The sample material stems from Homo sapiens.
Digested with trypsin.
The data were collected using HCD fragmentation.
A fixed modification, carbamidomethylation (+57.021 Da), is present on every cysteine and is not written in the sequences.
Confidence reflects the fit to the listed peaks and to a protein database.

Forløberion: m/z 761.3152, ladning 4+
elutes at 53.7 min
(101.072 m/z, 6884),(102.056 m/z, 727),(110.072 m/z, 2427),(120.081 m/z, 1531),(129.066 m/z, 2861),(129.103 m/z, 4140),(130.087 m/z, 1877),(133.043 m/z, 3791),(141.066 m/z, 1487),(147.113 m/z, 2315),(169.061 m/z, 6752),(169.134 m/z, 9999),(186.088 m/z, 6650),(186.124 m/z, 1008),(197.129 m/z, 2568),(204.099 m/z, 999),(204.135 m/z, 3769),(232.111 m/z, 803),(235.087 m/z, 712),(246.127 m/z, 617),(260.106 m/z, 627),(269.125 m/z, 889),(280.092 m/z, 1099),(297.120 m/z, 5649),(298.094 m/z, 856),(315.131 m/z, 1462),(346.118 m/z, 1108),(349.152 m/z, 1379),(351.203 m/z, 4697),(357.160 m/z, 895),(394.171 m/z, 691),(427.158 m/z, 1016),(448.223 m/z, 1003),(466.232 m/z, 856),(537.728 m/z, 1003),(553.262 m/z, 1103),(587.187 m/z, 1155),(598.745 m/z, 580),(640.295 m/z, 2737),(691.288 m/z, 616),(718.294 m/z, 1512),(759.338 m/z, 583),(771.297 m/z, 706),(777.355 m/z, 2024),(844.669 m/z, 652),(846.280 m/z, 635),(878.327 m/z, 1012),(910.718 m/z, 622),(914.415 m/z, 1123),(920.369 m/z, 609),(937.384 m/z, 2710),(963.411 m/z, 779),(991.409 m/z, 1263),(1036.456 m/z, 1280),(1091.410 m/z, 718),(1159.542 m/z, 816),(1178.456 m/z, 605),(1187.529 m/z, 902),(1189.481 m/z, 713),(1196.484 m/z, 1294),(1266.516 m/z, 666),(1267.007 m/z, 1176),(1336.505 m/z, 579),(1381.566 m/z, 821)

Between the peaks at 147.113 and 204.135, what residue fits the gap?
The spacing of 57.022 matches glycine (G), whose residue mass is 57.021.

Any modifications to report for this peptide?
The answer is no.

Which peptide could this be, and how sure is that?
{"EGQPVCSQRGECLCGQCVCHSSDFGK": 0.99}

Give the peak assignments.
147.113 (y1) | 204.135 (y2) | 351.203 (y3) | 466.232 (y4) | 553.262 (y5) | 640.295 (y6) | 777.355 (y7) | 937.384 (y8) | 1036.456 (y9) | 1196.484 (y10) | 598.745 (y10++) | 1381.566 (y12) | 691.288 (y12++) | 771.297 (y13++) | 844.669 (y21+++) | 315.131 (b3) | 129.103 (y1-H2O) | 130.087 (y1-NH3) | 186.124 (y2-H2O) | 448.223 (y4-H2O) | 759.338 (y7-H2O) | 169.061 (b2-H2O) | 297.120 (b3-H2O) | 394.171 (b4-H2O) | 102.056 (a1) | 169.134 (int. PV-CO) | 186.088 (int. GQ) | 197.129 (int. PV) | 232.111 (int. VC-CO) | 260.106 (int. VC) | 346.118 (int. CGQ) | 357.160 (int. PVC) | 427.158 (int. HSSD) | 101.072 (imm. Q) | 110.072 (imm. H) | 120.081 (imm. F) | 133.043 (imm. C(cam))

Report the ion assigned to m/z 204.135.
m/z 204.135 is assigned as y2, that is, the last 2 residues (GK), charge 1+.

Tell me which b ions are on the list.
b3.